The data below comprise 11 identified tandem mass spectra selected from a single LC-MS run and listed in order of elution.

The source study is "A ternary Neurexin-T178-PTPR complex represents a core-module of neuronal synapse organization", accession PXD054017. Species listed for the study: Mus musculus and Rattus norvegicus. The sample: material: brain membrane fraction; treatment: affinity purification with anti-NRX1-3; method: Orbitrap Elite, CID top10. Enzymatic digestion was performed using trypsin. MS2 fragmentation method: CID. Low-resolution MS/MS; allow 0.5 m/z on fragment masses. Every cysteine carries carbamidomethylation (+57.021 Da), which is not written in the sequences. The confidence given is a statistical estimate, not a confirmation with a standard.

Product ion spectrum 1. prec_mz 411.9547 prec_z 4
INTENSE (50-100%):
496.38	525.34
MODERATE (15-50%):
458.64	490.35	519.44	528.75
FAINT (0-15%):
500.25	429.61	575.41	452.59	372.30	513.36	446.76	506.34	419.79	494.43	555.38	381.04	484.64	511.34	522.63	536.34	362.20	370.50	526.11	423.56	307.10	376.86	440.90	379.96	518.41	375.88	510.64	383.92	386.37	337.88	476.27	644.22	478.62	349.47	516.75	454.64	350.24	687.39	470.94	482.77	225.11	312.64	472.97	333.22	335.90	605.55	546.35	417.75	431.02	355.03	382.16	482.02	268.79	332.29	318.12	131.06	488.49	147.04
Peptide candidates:
#1 ASLSHSSHSSQSSSKK: 0.99
Molecular formula: C65H109N23O27; Calculated monoisotopic mass: 1643.7863 Da; Precursor error: +2.0 ppm; Backbone bonds with an ion: 7 of 15
Interpreted peaks:
y3: 362.20
y12^3: 429.61
y13^3: 458.64
b5 or y14^3: 496.38
b15^3: 500.25
y5-NH3 or y15-H2O^3: 519.44
y15^3: 525.34
y5: 536.34
y11^2: 575.41

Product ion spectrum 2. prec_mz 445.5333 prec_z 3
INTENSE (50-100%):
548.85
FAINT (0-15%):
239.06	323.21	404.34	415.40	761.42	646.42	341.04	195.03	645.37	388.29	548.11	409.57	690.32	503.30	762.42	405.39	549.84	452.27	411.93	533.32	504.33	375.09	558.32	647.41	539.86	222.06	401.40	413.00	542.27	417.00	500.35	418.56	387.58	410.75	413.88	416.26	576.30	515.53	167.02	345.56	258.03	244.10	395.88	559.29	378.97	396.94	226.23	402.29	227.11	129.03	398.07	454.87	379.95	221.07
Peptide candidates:
#1 THPCGHPCGGVR: 0.90
Molecular formula: C53H83N21O16S2; Calculated monoisotopic mass: 1333.5768 Da; Precursor error: +0.9 ppm; Backbone bonds with an ion: 3 of 11
Interpreted peaks:
b2: 239.06
y6^2: 323.21
y4: 388.29
y10^2: 548.85
y6: 645.37
b6: 690.32

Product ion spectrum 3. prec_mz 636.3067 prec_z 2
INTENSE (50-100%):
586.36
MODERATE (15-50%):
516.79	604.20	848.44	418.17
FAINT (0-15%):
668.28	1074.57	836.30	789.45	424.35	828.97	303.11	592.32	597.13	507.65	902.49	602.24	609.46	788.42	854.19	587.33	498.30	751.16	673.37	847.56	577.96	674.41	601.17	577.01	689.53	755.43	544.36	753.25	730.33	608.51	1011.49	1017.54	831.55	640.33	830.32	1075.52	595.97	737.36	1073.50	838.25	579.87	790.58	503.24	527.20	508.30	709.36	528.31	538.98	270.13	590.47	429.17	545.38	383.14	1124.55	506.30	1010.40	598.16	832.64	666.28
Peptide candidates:
#1 [Gln->pyro-Glu]-QQPSPFSVDQR: 0.99
Molecular formula: C55H82N16O19; Calculated monoisotopic mass: 1270.5942 Da; Precursor error: +3.6 ppm; Backbone bonds with an ion: 6 of 10
Interpreted peaks:
y2: 303.11
y3: 418.17
b4: 424.35
b5-H2O: 503.24
y9^2: 516.79
y5: 604.20
b6: 668.28
b7-H2O: 737.36
b7: 755.43
y7-H2O: 830.32
b8-H2O: 836.30
y7: 848.44

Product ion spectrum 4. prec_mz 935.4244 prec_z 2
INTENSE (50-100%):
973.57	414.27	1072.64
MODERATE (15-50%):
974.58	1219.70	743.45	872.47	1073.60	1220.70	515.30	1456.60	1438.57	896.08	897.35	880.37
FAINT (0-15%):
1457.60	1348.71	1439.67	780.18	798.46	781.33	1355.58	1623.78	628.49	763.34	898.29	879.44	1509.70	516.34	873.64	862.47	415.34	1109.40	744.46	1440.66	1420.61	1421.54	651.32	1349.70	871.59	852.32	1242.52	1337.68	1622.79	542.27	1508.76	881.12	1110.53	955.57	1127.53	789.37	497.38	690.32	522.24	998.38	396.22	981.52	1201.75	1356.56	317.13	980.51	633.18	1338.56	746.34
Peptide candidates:
#1 SCNCEFVTEDLTPGLK: 0.99
Molecular formula: C78H124N20O29S2; Calculated monoisotopic mass: 1868.8285 Da; Precursor error: +3.1 ppm; Backbone bonds with an ion: 12 of 15
Interpreted peaks:
y3: 317.13
y4-H2O: 396.22
y4: 414.27
y4 M+1: 415.34
y5-H2O: 497.38
y5: 515.30
y5 M+1: 516.34
b4: 522.24
y6: 628.49
b5-H2O: 633.18
b5: 651.32
y7: 743.45
y7 M+1: 744.46
b6-H2O: 780.18
b6: 798.46
y8: 872.47
y8 M+1: 873.64
b7-H2O: 879.44
b7-NH3: 880.37
b7: 897.35
b7 M+1: 898.29
y9-H2O: 955.57
y9: 973.57
y9 M+1: 974.58
b8-H2O: 980.51
b8-NH3: 981.52
b8: 998.38
y10: 1072.64
y10 M+1: 1073.60
b9-H2O: 1109.40
b9: 1127.53
y11-H2O: 1201.75
y11: 1219.70
y11 M+1: 1220.70
b10: 1242.52
b11-H2O: 1337.68
y12: 1348.71
y12 M+1: 1349.70
b11: 1355.58
b11 M+1: 1356.56
b12-H2O: 1438.57
b12-H2O M+1: 1439.67
b12: 1456.60
b12 M+1: 1457.60
y13: 1508.76
y14: 1622.79

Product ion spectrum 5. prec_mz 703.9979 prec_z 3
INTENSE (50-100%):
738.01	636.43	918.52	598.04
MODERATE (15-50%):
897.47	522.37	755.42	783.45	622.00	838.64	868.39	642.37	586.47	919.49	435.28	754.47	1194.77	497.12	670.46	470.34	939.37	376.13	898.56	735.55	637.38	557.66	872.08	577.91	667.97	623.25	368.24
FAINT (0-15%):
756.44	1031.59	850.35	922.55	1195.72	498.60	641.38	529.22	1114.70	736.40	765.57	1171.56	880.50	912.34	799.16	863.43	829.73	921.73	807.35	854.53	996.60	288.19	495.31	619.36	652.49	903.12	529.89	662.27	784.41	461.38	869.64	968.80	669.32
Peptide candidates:
#1 GPGGVEGSINAGGCNFNSFLR: 0.99
Molecular formula: C89H136N28O30S; Calculated monoisotopic mass: 2108.9698 Da; Precursor error: +1.0 ppm; Backbone bonds with an ion: 14 of 20
Interpreted peaks:
y2: 288.19
b5: 368.24
y3: 435.28
b11-H2O^2: 461.38
b11^2: 470.34
b6: 497.12
y4: 522.37
y10^2: 586.47
y5-NH3: 619.36
y11^2: 622.00
y5: 636.43
y5 M+1: 637.38
b8: 641.38
y13^2: 735.55
b16^2: 738.01
b9: 754.47
y6: 783.45
y6 M+1: 784.41
y15^2: 807.35
b18^2: 838.64
b10: 868.39
y16^2: 872.08
y7: 897.47
y7 M+1: 898.56
b19-H2O^2: 903.12
y17^2: 921.73
b11: 939.37
b12: 996.60
y9: 1114.70
y10: 1171.56

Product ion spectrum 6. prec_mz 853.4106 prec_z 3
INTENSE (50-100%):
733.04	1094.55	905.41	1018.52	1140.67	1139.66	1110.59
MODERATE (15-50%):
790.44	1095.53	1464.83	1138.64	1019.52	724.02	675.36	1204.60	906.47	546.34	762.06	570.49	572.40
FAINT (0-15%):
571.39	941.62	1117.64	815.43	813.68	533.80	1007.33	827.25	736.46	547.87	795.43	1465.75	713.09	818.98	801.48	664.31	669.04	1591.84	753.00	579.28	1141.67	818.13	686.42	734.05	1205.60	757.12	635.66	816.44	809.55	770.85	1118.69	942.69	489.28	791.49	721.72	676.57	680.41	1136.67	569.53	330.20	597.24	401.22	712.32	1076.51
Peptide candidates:
#1 [Acetyl]-TSKPHSDWIPYSVLDDEGSNLR: 0.98
Molecular formula: C112H168N30O39; Calculated monoisotopic mass: 2557.2085 Da; Precursor error: +0.6 ppm; Backbone bonds with an ion: 11 of 21
Interpreted peaks:
y4: 489.28
y5: 546.34
b9^2: 547.87
b11-H2O^2: 669.04
y6: 675.36
b6: 680.41
b12-H2O^2: 712.32
b12^2: 721.72
y13-H2O^2: 724.02
y13^2: 733.04
b13-H2O^2: 762.06
y7: 790.44
y7 M+1: 791.49
b7: 795.43
y8: 905.41
y8 M+1: 906.47
b17^2: 1007.33
y9: 1018.52
y9 M+1: 1019.52
b9-H2O: 1076.51
b9: 1094.55
b9 M+1: 1095.53
y10: 1117.64
y10 M+1: 1118.69
y11: 1204.60
y11 M+1: 1205.60
y13: 1464.83
y13 M+1: 1465.75

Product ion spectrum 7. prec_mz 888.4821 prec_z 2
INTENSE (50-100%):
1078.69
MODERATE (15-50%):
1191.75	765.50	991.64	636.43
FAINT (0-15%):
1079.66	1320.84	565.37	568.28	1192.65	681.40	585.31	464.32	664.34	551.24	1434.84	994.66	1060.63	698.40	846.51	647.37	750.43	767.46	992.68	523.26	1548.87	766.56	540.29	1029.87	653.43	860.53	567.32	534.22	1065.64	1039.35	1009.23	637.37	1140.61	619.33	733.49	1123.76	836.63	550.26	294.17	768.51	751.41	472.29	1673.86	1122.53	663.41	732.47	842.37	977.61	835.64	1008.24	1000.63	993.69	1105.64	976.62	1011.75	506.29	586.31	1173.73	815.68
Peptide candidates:
#1 LNNNEISILEATGLFK: 0.99
Molecular formula: C79H130N20O26; Calculated monoisotopic mass: 1774.9465 Da; Precursor error: +1.8 ppm; Backbone bonds with an ion: 11 of 15
Interpreted peaks:
y2: 294.17
y4: 464.32
y5: 565.37
b5-H2O: 567.32
b5-NH3: 568.28
b5: 585.31
b5 M+1: 586.31
y6-NH3: 619.33
y6: 636.43
y6 M+1: 637.37
b6-NH3: 681.40
b6: 698.40
y7: 765.50
y7 M+1: 766.56
b7-H2O: 767.46
y8-H2O: 860.53
y9: 991.64
y9 M+1: 992.68
b9-NH3: 994.66
y10-H2O: 1060.63
y10: 1078.69
y10 M+1: 1079.66
b10-H2O: 1122.53
b10-NH3: 1123.76
b10: 1140.61
y11-H2O: 1173.73
y11: 1191.75
y11 M+1: 1192.65
y12: 1320.84
y13: 1434.84
y14: 1548.87

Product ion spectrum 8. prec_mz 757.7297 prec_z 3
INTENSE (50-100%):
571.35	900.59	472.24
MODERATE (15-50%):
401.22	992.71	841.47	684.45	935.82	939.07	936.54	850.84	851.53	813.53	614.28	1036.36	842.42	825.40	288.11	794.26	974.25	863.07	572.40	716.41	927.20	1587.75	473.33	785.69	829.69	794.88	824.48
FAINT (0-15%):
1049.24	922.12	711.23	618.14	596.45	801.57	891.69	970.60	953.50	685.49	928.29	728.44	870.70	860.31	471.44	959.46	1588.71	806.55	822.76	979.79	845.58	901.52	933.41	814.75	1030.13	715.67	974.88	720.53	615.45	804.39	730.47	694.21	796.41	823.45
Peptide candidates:
#1 SLLSNVNIEDEDEELVAIIR: 0.99
Molecular formula: C97H163N25O37; Calculated monoisotopic mass: 2270.1642 Da; Precursor error: +1.4 ppm; Backbone bonds with an ion: 11 of 19
Interpreted peaks:
y2: 288.11
y3 or b4: 401.22
y4: 472.24
y4 M+1: 473.33
y5: 571.35
y5 M+1: 572.40
b6: 614.28
b6 M+1: 615.45
y6: 684.45
y6 M+1: 685.49
b7: 728.44
b14^2: 794.26
y7: 813.53
b8-H2O: 823.45
b8-NH3: 824.48
y14^2: 829.69
b8: 841.47
b8 M+1: 842.42
b15^2: 850.84
b16^2: 900.59
b17^2 or y16^2: 935.82
b9-NH3: 953.50
b9 or y17-H2O^2: 970.60
y17^2: 979.79
b18^2: 992.71
y18^2: 1036.36
b19^2: 1049.24
b14: 1587.75
b14 M+1: 1588.71

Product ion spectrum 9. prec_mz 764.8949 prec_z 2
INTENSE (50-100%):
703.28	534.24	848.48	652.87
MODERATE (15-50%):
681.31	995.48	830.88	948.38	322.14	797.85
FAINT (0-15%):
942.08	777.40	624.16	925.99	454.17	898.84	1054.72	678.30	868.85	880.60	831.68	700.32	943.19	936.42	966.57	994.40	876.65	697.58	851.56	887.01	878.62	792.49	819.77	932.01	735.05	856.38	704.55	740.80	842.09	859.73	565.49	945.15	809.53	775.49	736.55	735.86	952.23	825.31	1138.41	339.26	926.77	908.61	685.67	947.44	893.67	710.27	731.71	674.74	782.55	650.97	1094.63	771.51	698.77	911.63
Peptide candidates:
#1 [Gln->pyro-Glu]-QIPLQDVAFPDFR: 0.99
Molecular formula: C72H105N17O20; Calculated monoisotopic mass: 1527.7722 Da; Precursor error: +2.0 ppm; Backbone bonds with an ion: 7 of 12
Interpreted peaks:
y2 or b3: 322.14
y4: 534.24
y11^2: 652.87
b6: 678.30
y5: 681.31
b7: 777.40
b8: 848.48
y7: 851.56
y8-H2O: 948.38
y8: 966.57
b9: 995.48
y9: 1094.63

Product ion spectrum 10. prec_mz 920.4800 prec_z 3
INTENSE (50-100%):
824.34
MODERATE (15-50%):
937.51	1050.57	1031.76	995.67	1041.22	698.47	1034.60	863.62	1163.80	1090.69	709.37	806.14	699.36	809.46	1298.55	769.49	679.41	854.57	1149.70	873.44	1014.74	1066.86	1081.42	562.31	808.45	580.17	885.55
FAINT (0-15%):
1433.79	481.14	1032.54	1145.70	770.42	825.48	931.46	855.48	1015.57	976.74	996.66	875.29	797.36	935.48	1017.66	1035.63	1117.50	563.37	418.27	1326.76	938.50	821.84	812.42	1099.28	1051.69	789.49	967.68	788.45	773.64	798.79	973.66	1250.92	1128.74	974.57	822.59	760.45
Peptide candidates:
#1 VDFFAVELLDGNLYLLLDM[Oxidation]GSGTIK: 0.99
Molecular formula: C127H199N27O39S; Calculated monoisotopic mass: 2758.4139 Da; Precursor error: +1.5 ppm; Backbone bonds with an ion: 12 of 24
Interpreted peaks:
y4: 418.27
y6 or b5-H2O: 562.31
b6: 679.41
y7: 709.37
y15^2: 806.14
b7: 808.45
y8: 824.34
y8 M+1: 825.48
y16^2: 863.62
y9: 937.51
y9 M+1: 938.50
y18-H2O^2: 967.68
y18^2: 976.74
b9: 1034.60
b9 M+1: 1035.63
y19^2: 1041.22
y10: 1050.57
y10 M+1: 1051.69
y20^2 or b19-H2O^2: 1090.69
y11-H2O: 1145.70
b10: 1149.70
y11: 1163.80
b23^2: 1250.92
y12: 1326.76
b13: 1433.79

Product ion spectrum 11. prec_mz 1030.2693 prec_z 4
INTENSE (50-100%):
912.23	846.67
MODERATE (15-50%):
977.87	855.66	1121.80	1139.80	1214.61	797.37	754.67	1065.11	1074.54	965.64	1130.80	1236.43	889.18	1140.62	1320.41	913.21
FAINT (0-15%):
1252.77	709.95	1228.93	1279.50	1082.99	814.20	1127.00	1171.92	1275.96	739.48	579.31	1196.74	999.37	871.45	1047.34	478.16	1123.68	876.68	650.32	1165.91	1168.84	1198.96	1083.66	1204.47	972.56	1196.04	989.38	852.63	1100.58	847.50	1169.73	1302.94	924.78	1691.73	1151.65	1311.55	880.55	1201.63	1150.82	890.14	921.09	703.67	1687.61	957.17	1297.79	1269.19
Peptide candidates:
#1 LVGEGPSVLLSAETTATTLLADMATTIMETTTTM[Oxidation]ATTTTR: 0.90
Molecular formula: C172H297N43O66S3; Calculated monoisotopic mass: 4117.0368 Da; Precursor error: +2.7 ppm; Backbone bonds with an ion: 17 of 39
Interpreted peaks:
y4: 478.16
y5: 579.31
y6: 650.32
b8: 739.48
y7: 797.37
b9: 852.63
y8-H2O: 880.55
y16^2: 889.18
b19^2: 921.09
y17^2: 924.78
b10: 965.64
b20^2: 977.87
y9: 999.37
y20^2: 1082.99
y10: 1100.58
b12: 1123.68
y21^2: 1139.80
b24^2: 1171.92
y22^2: 1196.04
y11: 1201.63
b13: 1252.77
b27-H2O^2: 1320.41